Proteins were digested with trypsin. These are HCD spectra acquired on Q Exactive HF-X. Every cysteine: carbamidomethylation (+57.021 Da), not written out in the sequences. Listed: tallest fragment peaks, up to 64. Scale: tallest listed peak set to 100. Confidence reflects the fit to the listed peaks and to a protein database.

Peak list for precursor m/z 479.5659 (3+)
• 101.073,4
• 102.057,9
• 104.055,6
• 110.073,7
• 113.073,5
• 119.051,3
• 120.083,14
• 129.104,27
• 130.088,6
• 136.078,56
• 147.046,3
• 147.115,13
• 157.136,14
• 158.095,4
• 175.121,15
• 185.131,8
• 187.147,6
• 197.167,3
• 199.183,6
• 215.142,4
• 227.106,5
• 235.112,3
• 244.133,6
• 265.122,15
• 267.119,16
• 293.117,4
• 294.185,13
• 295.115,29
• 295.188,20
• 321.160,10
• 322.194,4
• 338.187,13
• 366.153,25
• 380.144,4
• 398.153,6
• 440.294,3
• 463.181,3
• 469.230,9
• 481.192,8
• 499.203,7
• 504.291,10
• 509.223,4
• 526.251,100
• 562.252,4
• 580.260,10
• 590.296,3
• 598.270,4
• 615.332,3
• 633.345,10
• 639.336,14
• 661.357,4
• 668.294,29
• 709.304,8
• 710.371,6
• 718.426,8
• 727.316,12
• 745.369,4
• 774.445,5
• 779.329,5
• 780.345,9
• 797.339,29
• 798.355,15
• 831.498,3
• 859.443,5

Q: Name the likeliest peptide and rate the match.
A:
1) EMHTVEAIGMYR - almost certain

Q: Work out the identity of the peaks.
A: {"102.06": "a1", "104.06": "imm(M)", "110.07": "imm(H)", "136.08": "imm(Y)", "157.14": "AI-CO internal", "158.10": "y1-NH3", "175.12": "y1", "185.13": "AI internal", "267.12": "MY-CO internal", "295.12": "MY internal", "321.16": "y2-NH3", "338.19": "y2", "380.14": "b3-H2O", "398.15": "b3", "469.23": "y3", "481.19": "b4-H2O", "499.20": "b4", "509.22": "y4-NH3", "526.25": "y4", "580.26": "b5-H2O", "598.27": "b5", "639.34": "y5", "709.30": "b6-H2O", "710.37": "y6", "727.32": "b6", "780.35": "b7-H2O", "798.36": "b7"}

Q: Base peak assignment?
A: The peak at m/z 526.251 belongs to y4, i.e. the last 4 residues (GMYR), charge 1+.

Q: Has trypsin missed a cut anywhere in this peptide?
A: No, none.

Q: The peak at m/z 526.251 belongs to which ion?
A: That's y4 at m/z 526.251, in other words the last 4 residues (GMYR), charge 1+.

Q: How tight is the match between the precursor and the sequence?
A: Theoretical m/z = 479.5602, thus error = +11.9 ppm.